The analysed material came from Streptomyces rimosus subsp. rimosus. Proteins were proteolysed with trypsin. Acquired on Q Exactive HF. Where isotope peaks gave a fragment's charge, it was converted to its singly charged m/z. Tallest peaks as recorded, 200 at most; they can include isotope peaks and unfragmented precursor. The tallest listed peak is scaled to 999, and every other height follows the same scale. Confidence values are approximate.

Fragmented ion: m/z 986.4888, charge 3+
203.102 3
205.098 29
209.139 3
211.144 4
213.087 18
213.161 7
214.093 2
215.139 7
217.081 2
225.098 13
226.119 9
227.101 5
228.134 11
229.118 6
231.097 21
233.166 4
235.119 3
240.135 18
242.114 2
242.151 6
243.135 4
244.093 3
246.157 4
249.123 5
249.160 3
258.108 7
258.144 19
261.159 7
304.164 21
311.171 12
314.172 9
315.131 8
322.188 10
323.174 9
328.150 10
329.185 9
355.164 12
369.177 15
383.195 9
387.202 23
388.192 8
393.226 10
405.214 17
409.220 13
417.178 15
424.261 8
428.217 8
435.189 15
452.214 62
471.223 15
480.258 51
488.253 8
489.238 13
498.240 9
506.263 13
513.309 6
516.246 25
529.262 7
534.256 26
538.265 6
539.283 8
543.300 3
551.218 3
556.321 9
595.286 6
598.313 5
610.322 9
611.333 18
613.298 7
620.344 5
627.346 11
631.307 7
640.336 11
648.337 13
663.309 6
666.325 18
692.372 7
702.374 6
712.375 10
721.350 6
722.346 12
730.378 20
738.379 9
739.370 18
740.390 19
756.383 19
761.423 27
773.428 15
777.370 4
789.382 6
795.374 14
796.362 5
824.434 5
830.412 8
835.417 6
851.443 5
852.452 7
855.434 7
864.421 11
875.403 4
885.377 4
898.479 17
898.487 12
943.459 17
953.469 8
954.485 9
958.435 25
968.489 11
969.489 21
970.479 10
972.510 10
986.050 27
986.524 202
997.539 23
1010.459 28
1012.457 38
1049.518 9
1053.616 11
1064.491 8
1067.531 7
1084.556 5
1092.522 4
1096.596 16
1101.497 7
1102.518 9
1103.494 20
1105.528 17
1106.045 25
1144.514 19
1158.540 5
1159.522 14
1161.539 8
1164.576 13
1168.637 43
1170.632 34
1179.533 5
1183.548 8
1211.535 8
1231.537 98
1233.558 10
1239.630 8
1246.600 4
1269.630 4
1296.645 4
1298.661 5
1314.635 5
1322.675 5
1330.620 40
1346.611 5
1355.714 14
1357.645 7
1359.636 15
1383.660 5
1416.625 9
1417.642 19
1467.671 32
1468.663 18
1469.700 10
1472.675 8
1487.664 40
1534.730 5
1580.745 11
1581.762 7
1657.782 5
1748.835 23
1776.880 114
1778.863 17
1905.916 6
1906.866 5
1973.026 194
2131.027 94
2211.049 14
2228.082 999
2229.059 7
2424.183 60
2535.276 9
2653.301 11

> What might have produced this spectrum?
FGVTEPVPPQEPVLHVSWYEADAYAR
Certainty: 99%
Next best: none

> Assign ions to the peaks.
203.10 [int TE-CO], 205.10 [b2], 213.09 [int TE-H2O], 213.16 [int VL], 214.09 [int TE-H2O M+1], 226.12 [int PQ], 227.10 [int EP], 231.10 [int TE], 240.14 [int GVT-H2O], 246.16 [y2], 258.11 [int QE], 258.14 [int GVT], 304.16 [b3], 323.17 [int PPQ], 328.15 [int TEP], 355.16 [int PQE], 387.20 [b4-H2O], 405.21 [b4], 409.22 [y3], 452.21 [int PPQE], 480.26 [y4], 506.26 [a5], 516.25 [b5-H2O], 534.26 [b5], 595.29 [y5], 613.30 [b6-H2O], 631.31 [b6], 648.34 [int PVPPQE], 666.33 [y6], 712.38 [b7-H2O], 730.38 [b7], 795.37 [y7], 898.48 [b17-H2O 2+], 953.47 [y16 2+], 958.44 [y8], 1105.53 [y19-H2O 2+], 1106.05 [y19-NH3 2+], 1144.51 [y9], 1164.58 [b11-NH3], 1231.54 [y10], 1330.62 [y11], 1383.66 [b25-NH3 2+], 1467.67 [y12], 1468.66 [y12 M+1], 1580.75 [y13], 1776.88 [y15], 1905.92 [y16], 2131.03 [y18], 2211.05 [y19-NH3], 2228.08 [y19], 2424.18 [y21], 2535.28 [y22-H2O]